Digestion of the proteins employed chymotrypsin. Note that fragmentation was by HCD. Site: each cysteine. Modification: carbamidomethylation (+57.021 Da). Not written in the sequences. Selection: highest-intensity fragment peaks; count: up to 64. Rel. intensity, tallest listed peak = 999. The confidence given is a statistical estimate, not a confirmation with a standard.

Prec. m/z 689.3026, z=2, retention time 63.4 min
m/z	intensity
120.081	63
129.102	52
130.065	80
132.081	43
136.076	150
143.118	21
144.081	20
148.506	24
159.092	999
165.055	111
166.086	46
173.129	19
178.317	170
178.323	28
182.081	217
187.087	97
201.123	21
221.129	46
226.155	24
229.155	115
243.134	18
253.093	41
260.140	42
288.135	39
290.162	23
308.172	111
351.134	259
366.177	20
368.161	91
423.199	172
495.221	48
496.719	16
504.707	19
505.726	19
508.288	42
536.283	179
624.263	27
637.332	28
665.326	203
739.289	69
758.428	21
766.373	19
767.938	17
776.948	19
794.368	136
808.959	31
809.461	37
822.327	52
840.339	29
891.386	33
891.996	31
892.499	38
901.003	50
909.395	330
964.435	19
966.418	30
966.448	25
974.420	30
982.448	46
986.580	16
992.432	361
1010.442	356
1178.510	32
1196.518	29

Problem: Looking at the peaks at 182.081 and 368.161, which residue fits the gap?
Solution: Gap: 186.080 | Match: tryptophan (W) | Residue mass: 186.079

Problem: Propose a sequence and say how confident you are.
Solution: AVHDLEEDTWY
Estimated probability: 0.99

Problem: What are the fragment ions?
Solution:
imm(W)	159.092
b9-H2O	992.432
b9	1010.442
b8	909.395
y1	182.081
b6	665.326
b5	536.283
b4	423.199
imm(Y)	136.076
b7	794.368
b3	308.172
y2	368.161
HDLE internal	495.221
a9	982.448
TW-CO internal	260.140
a5	508.288
HD internal	253.093
TW internal	288.135
b8-H2O	891.386
b10-H2O	1178.510
b10	1196.518
a6	637.332
b3-H2O	290.162
a2	143.118
HDL internal	366.177
b9(2+)	505.726
a7	766.373
LE internal	243.134
b9-H2O(2+)	496.719

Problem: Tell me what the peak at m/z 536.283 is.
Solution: m/z 536.283 is b5: the first 5 residues (AVHDL), charge 1+.

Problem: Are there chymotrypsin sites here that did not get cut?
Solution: Cleavage was missed after L5 and W10, for a total of 2.